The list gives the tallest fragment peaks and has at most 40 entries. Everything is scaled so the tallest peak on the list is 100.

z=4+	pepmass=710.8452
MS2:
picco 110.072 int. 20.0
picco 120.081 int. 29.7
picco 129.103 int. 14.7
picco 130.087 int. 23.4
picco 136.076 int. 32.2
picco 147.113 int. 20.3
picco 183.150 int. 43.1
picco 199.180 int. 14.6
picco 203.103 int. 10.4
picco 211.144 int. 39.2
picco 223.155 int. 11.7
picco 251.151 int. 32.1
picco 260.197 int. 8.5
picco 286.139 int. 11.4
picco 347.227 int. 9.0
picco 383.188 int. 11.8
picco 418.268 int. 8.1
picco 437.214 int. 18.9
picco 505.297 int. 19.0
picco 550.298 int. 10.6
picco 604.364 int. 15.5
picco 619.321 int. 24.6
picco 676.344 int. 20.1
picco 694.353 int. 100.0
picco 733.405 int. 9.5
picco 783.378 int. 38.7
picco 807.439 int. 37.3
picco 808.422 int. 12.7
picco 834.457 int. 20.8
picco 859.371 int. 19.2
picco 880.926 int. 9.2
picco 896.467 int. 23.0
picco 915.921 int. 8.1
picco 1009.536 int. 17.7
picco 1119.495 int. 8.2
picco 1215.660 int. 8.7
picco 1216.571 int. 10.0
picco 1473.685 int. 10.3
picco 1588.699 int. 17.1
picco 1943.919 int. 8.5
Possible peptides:
- HISPGFSGILLEDIGSPHC[+71.0371]FEIEDR isolated at M+1, fairly confident, 90%
Ion assignments: 783.378 = b(8), 251.151 = b(2), 120.081 = imm F, 896.467 = b(9), 110.072 = imm H, 859.371 = y(14)++, 1009.536 = b(10), 1588.699 = y(13), 383.188 = b(8)-H2O++, 223.155 = a(2), 286.139 = int(DIG), 1473.685 = y(12), 1943.919 = y(16), 1119.495 = y(8), 915.921 = y(15)++

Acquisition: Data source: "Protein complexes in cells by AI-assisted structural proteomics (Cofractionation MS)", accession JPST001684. Sampled organism(s): Bacillus subtilis subsp. subtilis str. 168. Sample conditions: strain: 168. The digestion used trypsin. Instrument used: Q Exactive.